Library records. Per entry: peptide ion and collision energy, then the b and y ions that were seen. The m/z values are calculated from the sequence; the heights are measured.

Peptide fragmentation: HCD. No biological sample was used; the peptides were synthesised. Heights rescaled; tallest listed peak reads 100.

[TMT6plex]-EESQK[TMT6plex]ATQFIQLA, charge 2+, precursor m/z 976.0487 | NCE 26
1. 331.198: I = 4 y3
2. 359.213: I = 3 b1
3. 488.255: I = 4 b2
4. 566.324: I = 2 b6(2+)
5. 575.287: I = 1 b3
6. 616.848: I = 2 b7(2+)
7. 680.877: I = 14 b8(2+)
8. 703.346: I = 2 b4
9. 754.411: I = 31 b9(2+)
10. 796.946: I = 5 y12(2+)
11. 810.953: I = 69 b10(2+)
12. 874.983: I = 100 b11(2+)
13. 931.525: I = 91 b12(2+)
14. 1060.604: I = 2 b5
15. 1131.641: I = 3 b6
16. 1232.689: I = 2 b7
17. 1360.747: I = 2 b8
18. 1463.842: I = 1 y11

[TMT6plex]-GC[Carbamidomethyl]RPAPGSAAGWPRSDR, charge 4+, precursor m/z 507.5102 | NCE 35
1. 175.119: I = 76 y1
2. 287.192: I = 5 b1
3. 302.165: I = 32 b3(2+)
4. 315.670: I = 6 y5(2+)
5. 377.178: I = 8 y3
6. 386.210: I = 8 b5(2+)
7. 419.543: I = 13 y12(3+)
8. 447.222: I = 11 b2
9. 506.763: I = 32 b8(2+)
10. 508.257: I = 100 y9(2+)
11. 542.282: I = 26 b9(2+)
12. 550.954: I = 7 b14(3+)
13. 551.773: I = 7 y10(2+)
14. 577.801: I = 24 b10(2+)
15. 580.284: I = 24 y11(2+)
16. 603.323: I = 5 b3
17. 606.311: I = 95 b11(2+)
18. 618.307: I = 55 b16(3+)
19. 628.810: I = 89 y12(2+)
20. 630.332: I = 7 y5
21. 664.329: I = 12 y13(2+)
22. 699.351: I = 14 b12(2+)
23. 712.855: I = 35 y14(2+)

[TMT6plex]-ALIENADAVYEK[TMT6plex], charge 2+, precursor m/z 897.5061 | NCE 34
1. 301.207: I = 69 b1
2. 376.276: I = 63 y1
3. 414.291: I = 100 b2
4. 505.318: I = 35 y2
5. 527.375: I = 64 b3
6. 656.418: I = 49 b4
7. 668.382: I = 67 y3
8. 767.450: I = 19 y4
9. 770.461: I = 25 b5
10. 838.487: I = 64 y5
11. 841.498: I = 18 b6
12. 953.514: I = 22 y6
13. 956.525: I = 64 b7
14. 1024.551: I = 17 y7
15. 1027.562: I = 33 b8
16. 1126.631: I = 30 b9
17. 1138.594: I = 27 y8
18. 1267.637: I = 33 y9
19. 1289.694: I = 11 b10
20. 1380.721: I = 20 y10
21. 1418.736: I = 10 b11
22. 1493.805: I = 11 y11

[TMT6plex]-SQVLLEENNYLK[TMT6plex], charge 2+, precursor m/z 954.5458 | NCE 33
1. 317.202: I = 31 b1
2. 376.276: I = 100 y1
3. 445.261: I = 65 b2
4. 489.360: I = 42 y2
5. 544.329: I = 78 b3
6. 652.423: I = 19 y3
7. 657.413: I = 77 b4
8. 732.419: I = 1 y10(2+)
9. 766.466: I = 12 y4
10. 770.497: I = 42 b5
11. 880.509: I = 20 y5
12. 899.540: I = 32 b6
13. 1009.552: I = 19 y6
14. 1028.583: I = 13 b7
15. 1138.594: I = 19 y7
16. 1142.625: I = 6 b8
17. 1251.678: I = 16 y8
18. 1256.668: I = 7 b9
19. 1364.762: I = 13 y9
20. 1419.732: I = 5 b10
21. 1463.831: I = 3 y10
22. 1532.816: I = 3 b11

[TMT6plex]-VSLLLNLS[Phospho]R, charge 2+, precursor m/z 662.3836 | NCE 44
1. 175.119: I = 33 y1
2. 329.239: I = 50 b1
3. 416.271: I = 57 b2
4. 529.355: I = 90 b3
5. 642.439: I = 100 b4
6. 755.523: I = 28 b5
7. 869.566: I = 19 b6

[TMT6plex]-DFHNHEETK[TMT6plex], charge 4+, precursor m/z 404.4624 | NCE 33
1. 239.165: I = 8 y2(2+)
2. 294.147: I = 7 b5(3+)
3. 315.166: I = 11 b3(2+)
4. 337.161: I = 13 b6(3+)
5. 345.197: I = 73 b1
6. 372.187: I = 21 b4(2+)
7. 375.195: I = 5 y7(3+)
8. 376.276: I = 100 y1
9. 380.175: I = 11 b7(3+)
10. 424.217: I = 4 y8(3+)
11. 440.717: I = 38 b5(2+)
12. 477.323: I = 57 y2
13. 492.266: I = 21 b2
14. 493.759: I = 4 y6(2+)
15. 505.238: I = 24 b6(2+)
16. 569.759: I = 5 b7(2+)
17. 606.366: I = 15 y3
18. 629.324: I = 13 b3
19. 735.409: I = 10 y4
20. 743.367: I = 27 b4

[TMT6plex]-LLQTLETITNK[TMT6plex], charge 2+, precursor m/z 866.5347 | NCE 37
1. 343.254: I = 100 b1
2. 376.276: I = 46 y1
3. 456.338: I = 70 b2
4. 490.319: I = 34 y2
5. 584.397: I = 58 b3
6. 591.366: I = 62 y3
7. 685.445: I = 43 b4
8. 704.450: I = 23 y4
9. 798.529: I = 29 b5
10. 805.498: I = 40 y5
11. 927.571: I = 47 b6
12. 934.541: I = 36 y6
13. 1028.619: I = 34 b7
14. 1047.625: I = 29 y7
15. 1141.703: I = 15 b8
16. 1148.672: I = 36 y8
17. 1242.751: I = 9 b9
18. 1276.731: I = 24 y9
19. 1356.794: I = 6 b10
20. 1389.815: I = 29 y10

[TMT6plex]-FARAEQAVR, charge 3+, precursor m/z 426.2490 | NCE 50
1. 175.119: I = 100 y1
2. 274.187: I = 9 y2
3. 302.692: I = 10 b3(2+)
4. 338.211: I = 1 b4(2+)
5. 377.239: I = 40 b1
6. 402.732: I = 25 b5(2+)
7. 415.236: I = 1 y7(2+)
8. 448.276: I = 20 b2
9. 450.754: I = 3 y8(2+)
10. 466.761: I = 12 b6(2+)
11. 473.283: I = 15 y4
12. 502.280: I = 2 b7(2+)
13. 602.326: I = 7 y5
14. 673.363: I = 12 y6
15. 804.457: I = 2 b5

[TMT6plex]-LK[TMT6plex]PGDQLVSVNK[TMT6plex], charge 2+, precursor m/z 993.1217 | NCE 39
1. 343.254: I = 40 b1
2. 376.276: I = 51 y1
3. 490.319: I = 54 y2
4. 549.340: I = 15 b6(2+)
5. 589.387: I = 19 y3
6. 605.882: I = 14 b7(2+)
7. 655.416: I = 11 b8(2+)
8. 676.419: I = 55 y4
9. 698.932: I = 8 b9(2+)
10. 700.512: I = 100 b2
11. 748.466: I = 10 b10(2+)
12. 775.488: I = 17 y5
13. 821.998: I = 13 y11(2+)
14. 854.586: I = 4 b4
15. 888.572: I = 9 y6
16. 969.613: I = 59 b5
17. 1016.630: I = 22 y7
18. 1097.672: I = 12 b6
19. 1131.657: I = 5 y8
20. 1210.756: I = 10 b7
21. 1285.731: I = 32 y10
22. 1309.824: I = 8 b8
23. 1396.856: I = 3 b9

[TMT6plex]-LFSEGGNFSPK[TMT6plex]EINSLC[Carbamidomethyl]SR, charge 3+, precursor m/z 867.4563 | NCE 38
1. 175.119: I = 34 y1
2. 262.151: I = 20 y2
3. 343.254: I = 100 b1
4. 422.182: I = 17 y3
5. 490.323: I = 46 b2
6. 535.266: I = 9 y4
7. 577.355: I = 29 b3
8. 622.298: I = 17 y5
9. 668.366: I = 6 y9(2+)
10. 706.397: I = 43 b4
11. 716.893: I = 86 y10(2+)
12. 736.341: I = 29 y6
13. 760.409: I = 26 y11(2+)
14. 763.419: I = 14 b5
15. 811.951: I = 14 b11(2+)
16. 820.440: I = 23 b6
17. 849.425: I = 34 y7
18. 876.472: I = 29 b12(2+)
19. 933.014: I = 11 b13(2+)
20. 934.483: I = 60 b7
21. 947.986: I = 26 y15(2+)
22. 978.467: I = 23 y8
23. 1033.552: I = 9 b15(2+)
24. 1056.023: I = 20 y17(2+)
25. 1081.552: I = 20 b8
26. 1129.557: I = 31 y18(2+)
27. 1168.584: I = 20 b9
28. 1213.625: I = 14 b18(2+)
29. 1432.778: I = 17 y10

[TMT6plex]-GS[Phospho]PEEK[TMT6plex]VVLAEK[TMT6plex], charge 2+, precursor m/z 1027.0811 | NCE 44
1. 287.192: I = 74 b1
2. 376.276: I = 100 y1
3. 454.190: I = 13 b2
4. 505.318: I = 42 y2
5. 576.355: I = 49 y3
6. 687.442: I = 4 y8(2+)
7. 689.440: I = 38 y4
8. 788.508: I = 23 y5
9. 800.490: I = 8 y10(2+)
10. 839.447: I = 8 b11(2+)
11. 887.576: I = 11 y6

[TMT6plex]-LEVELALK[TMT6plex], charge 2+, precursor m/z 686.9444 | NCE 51
1. 343.254: I = 49 b1
2. 376.276: I = 34 y1
3. 472.297: I = 100 b2
4. 489.360: I = 14 y2
5. 560.397: I = 9 y3
6. 571.365: I = 29 b3
7. 673.481: I = 2 y4
8. 700.408: I = 53 b4
9. 802.524: I = 1 y5
10. 813.492: I = 10 b5
11. 884.529: I = 3 b6